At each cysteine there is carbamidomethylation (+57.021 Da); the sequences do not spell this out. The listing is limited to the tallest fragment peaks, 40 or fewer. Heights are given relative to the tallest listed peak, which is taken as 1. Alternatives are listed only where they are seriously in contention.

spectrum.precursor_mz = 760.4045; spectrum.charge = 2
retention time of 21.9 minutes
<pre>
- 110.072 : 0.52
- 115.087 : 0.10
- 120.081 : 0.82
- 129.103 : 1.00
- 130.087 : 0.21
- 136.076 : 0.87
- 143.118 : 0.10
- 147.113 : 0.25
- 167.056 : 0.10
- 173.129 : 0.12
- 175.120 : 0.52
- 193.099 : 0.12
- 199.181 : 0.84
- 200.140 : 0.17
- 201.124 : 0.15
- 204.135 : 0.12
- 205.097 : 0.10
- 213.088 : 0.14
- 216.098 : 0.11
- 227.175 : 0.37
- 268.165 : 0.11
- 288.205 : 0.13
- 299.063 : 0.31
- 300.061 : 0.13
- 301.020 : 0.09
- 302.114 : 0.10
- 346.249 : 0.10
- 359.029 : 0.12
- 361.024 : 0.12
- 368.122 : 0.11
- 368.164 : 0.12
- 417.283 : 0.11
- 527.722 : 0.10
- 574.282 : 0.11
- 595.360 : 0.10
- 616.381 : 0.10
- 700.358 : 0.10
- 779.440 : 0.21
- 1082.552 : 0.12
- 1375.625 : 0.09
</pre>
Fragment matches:
147.11,y1
346.25,y3
417.28,y4
616.38,y6
779.44,y7
227.18,b2
129.10,y1-18
130.09,y1-17
199.18,a2
200.14,internal-AK
205.10,internal-FG
368.16,internal-FGY
120.08,Imm-F
136.08,Imm-Y
Interpretation: LLFGYM(ox)YAQAAKK, probability 0.99
Error: +2.6 ppm; Matched intensity: 57%; Backbone bonds with an ion: 6 of 12; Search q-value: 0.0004; Protein: 1,4-alpha-glucan branching enzyme GlgB (glgB, A0A0K2GH17); Location: 469-481; Observed mass: 1518.794 Da

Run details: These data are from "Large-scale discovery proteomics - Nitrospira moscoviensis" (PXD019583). The material is from Nitrospira moscoviensis. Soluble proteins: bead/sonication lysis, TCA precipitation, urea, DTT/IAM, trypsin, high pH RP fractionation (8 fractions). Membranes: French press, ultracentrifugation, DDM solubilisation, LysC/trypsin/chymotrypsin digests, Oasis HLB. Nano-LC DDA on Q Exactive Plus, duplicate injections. Protease: trypsin.